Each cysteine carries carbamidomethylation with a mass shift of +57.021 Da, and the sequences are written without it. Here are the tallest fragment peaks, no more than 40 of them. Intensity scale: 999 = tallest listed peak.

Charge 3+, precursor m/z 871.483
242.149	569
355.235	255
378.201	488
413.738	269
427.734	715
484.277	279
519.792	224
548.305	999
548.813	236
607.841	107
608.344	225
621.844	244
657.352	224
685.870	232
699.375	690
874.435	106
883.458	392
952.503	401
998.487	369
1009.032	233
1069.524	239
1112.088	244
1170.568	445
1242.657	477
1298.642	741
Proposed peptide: AGLLIQLANLPEHPESVPINM[+15.9949]LVK (possible)
Interpreted peaks:
242.149,b3
355.235,b4
621.844,y11^2
952.503,y17^2
1009.032,y18^2
1242.657,y11

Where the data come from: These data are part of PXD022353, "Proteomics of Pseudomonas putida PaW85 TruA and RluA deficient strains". Sampled organism(s): Pseudomonas putida KT2440. Experimental condition: strain: PaW85 (KT2440 isogenic); material: whole cells; genotype: rluA deletion; medium: M9 glucose + casamino acids; time: mid-log phase. Digestion was done with trypsin. MS/MS acquired on LTQ Orbitrap XL.